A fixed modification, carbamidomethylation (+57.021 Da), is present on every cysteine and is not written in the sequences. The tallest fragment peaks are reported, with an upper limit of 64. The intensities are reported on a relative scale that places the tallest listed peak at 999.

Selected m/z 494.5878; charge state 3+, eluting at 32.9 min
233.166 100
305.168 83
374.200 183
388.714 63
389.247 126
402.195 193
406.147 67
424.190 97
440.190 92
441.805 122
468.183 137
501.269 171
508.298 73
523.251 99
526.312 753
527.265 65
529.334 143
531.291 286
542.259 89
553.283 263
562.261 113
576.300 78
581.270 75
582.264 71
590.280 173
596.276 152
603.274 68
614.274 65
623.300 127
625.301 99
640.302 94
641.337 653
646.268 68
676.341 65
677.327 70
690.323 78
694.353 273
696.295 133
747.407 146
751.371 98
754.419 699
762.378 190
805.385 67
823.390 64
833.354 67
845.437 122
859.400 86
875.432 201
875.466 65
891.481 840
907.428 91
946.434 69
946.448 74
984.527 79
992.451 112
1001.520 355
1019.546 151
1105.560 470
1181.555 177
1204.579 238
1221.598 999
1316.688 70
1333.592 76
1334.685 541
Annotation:
389.247	y3 +LTR
526.312	y4 +H
641.337	y5 +D
754.419	y6 +I
891.481	y7 +H
1019.546	y8 +Q
1221.598	y10 +DS
1334.685	y11 +L
508.298	y4-H2O
1001.520	y8-H2O
501.269	y8-H2O^2
1204.579	y10-NH3
1316.688	y11-H2O
233.166	a2
468.183	int. DSQH
ID: FLDSQHIDHLTR
P(correct): 99%
Lower-ranked matches: -
Chemical formula: C65H100N20O20; Share of listed intensity explained: 50%

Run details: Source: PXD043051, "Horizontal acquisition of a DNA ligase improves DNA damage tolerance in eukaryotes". Sample from Adineta vaga. Sample details: material: whole animal soluble protein extract. Digestion of the proteins employed trypsin. The experiment used timsTOF Pro as its mass spectrometer.